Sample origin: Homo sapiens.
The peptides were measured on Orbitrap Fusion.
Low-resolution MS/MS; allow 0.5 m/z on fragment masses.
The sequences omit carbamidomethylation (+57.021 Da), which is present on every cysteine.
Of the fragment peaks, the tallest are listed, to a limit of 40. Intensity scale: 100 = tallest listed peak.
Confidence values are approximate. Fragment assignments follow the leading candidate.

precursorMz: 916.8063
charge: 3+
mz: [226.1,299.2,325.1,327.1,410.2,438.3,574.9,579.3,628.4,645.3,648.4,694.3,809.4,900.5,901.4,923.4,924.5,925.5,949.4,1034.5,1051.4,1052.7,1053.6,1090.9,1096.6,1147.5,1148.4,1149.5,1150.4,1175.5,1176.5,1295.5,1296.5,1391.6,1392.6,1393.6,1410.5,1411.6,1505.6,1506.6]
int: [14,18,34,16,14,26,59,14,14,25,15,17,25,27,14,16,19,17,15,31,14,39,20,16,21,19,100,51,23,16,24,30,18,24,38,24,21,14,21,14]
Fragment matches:
- 579.3: y4+
- 694.3: y5+ +D
- 809.4: y6+ +D
- 923.4: y7+ +N
- 1051.4: y8+ +Q
- 1148.4: y9+ +P
- 574.9: y9++
- 1295.5: y10+ +F
- 648.4: y10++
- 1410.5: y11+ +D
- 1052.7: y18++
- 645.3: b6+
- 900.5: b9+ +PGT
- 1096.6: b11+ +PV
- 1392.6: y11-H2O+
- 628.4: b6-NH3+
- 901.4: b9+ isotope
- 1149.5: y9+ isotope
- 1296.5: y10+ isotope
- 1411.6: y11+ isotope
Peptide call: K(+8)APLNIPGTPVLEDFPQNDDEK(+8)ER(+10)
P(correct): 0.99
Calculated monoisotopic mass: 2747.3976 Da
Precursor error: -0.2 ppm
Share of listed intensity explained: 59%
Taxon: Homo sapiens
Order not fixed by the main ion series: K1-I6, P7-T9, P10-V11, L12-E13, E21-R24